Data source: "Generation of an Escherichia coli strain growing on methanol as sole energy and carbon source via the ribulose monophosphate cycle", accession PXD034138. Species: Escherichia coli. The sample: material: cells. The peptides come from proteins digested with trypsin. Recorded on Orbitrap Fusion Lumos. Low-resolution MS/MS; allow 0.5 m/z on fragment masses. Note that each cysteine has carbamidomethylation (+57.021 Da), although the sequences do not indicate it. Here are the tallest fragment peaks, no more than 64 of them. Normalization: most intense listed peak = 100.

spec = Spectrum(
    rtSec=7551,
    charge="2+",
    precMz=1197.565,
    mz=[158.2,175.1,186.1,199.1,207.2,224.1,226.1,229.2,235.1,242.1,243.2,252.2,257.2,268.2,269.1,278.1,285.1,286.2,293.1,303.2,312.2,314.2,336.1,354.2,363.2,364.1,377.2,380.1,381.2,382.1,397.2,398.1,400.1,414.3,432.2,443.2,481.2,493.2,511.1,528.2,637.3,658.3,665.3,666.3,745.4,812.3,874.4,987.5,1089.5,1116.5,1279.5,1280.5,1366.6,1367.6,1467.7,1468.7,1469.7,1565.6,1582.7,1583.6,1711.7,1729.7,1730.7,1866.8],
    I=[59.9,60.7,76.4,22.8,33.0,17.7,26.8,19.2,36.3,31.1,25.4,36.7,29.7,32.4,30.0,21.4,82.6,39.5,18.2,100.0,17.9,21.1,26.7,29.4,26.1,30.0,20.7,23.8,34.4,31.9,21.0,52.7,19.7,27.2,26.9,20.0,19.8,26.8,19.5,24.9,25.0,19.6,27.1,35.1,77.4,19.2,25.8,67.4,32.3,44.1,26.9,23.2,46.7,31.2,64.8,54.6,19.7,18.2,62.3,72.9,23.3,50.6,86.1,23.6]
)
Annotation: y1 at 175.1 | y2 at 303.2 | y3 at 432.2 | y5 at 658.3 | y6 at 745.4 | y7 at 874.4 | y8 at 987.5 | y9 at 1116.5 | y10 at 1279.5 | y11 at 1366.6 | y12 at 1467.7 | y13 at 1582.7 | y14 at 1729.7 | y15 at 1866.8 | b2 at 186.1 | b3 at 285.1 | b4 at 414.3 | b5 at 528.2 | b6 at 665.3 | b7 at 812.3 | y13-NH3 at 1565.6 | y14-H2O at 1711.7 | b3-NH3 at 268.2 | b4-NH3 at 397.2 | b5-NH3 at 511.1 | a2 at 158.2 | a3 at 257.2 | a6 at 637.3 | y10 isotope at 1280.5 | y11 isotope at 1367.6 | y12 isotope at 1468.7 | y13 isotope at 1583.6
Best hit: NAVENHFDTSYELESLLEQR
P(correct): 99%
Alternatives: -
PTMs: none; Formula: C103H156N28O38; Monoisotopic mass: 2393.1135 Da; Bonds covered: 17 of 19; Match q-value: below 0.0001; Protein's organism: Escherichia coli